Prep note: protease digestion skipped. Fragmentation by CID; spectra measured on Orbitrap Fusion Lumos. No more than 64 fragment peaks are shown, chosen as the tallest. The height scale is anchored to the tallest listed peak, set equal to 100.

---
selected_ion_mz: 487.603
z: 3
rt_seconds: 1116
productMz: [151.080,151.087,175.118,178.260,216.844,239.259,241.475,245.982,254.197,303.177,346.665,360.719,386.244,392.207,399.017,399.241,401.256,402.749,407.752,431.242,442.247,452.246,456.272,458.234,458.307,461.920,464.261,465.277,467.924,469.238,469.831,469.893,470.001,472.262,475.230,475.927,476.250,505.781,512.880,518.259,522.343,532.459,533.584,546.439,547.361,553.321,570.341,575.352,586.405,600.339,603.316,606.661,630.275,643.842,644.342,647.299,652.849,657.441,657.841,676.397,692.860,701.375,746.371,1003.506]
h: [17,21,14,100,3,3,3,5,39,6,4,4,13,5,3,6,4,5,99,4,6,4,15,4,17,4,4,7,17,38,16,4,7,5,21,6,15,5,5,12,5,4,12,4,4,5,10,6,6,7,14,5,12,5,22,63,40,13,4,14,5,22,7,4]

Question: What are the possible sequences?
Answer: RVMMEVQKRQR
Confidence: almost certain
Competing matches: n/a

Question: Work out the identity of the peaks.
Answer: 407.752 = y(6) 2+, 647.299 = b(5), 652.849 = y(10) 2+, 644.342 = y(10)-NH3 2+, 175.118 = y(1), 603.316 = y(9) 2+, 630.275 = b(5)-NH3, 518.259 = b(4), 570.341 = y(4)-NH3, 746.371 = b(6), 442.247 = y(3)-NH3, 399.241 = y(6)-NH3 2+, 303.177 = y(2), 643.842 = b(10) 2+

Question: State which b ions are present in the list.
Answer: b4, b5, b6 and b10.

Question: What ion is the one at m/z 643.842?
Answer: That peak, m/z 643.842, is b(10) 2+: the first 10 residues (RVMMEVQKRQ), charge 2+.